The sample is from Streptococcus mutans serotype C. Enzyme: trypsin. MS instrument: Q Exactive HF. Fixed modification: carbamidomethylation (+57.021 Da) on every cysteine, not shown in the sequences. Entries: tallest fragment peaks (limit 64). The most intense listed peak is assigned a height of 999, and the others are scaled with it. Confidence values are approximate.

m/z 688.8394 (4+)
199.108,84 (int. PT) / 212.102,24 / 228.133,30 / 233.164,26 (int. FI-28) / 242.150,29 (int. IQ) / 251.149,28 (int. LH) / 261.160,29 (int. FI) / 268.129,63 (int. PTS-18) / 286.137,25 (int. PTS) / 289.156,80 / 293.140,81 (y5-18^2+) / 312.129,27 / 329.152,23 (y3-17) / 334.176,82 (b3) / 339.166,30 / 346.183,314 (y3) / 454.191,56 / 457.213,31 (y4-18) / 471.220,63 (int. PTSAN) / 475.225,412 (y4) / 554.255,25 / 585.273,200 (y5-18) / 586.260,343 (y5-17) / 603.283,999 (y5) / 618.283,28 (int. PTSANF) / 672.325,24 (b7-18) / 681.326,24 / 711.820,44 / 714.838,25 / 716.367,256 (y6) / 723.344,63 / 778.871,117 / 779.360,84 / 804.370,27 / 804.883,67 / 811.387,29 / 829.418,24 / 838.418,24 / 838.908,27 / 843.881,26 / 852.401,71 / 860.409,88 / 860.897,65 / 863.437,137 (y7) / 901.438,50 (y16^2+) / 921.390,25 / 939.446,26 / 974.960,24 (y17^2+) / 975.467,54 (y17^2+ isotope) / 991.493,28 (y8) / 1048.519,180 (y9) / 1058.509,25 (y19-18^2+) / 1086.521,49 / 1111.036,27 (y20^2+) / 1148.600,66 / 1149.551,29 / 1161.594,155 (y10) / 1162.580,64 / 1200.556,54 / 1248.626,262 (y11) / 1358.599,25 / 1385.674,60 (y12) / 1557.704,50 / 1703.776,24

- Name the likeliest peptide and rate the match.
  {"GIYPTSANFSTDLHSLGQFIQEGNR": "confident, 99%"}

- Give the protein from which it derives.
  Glucose-6-phosphate isomerase (pgi, Q9X670), residues 299 to 323.

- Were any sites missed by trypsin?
  The peptide contains none.

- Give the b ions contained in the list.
  b3.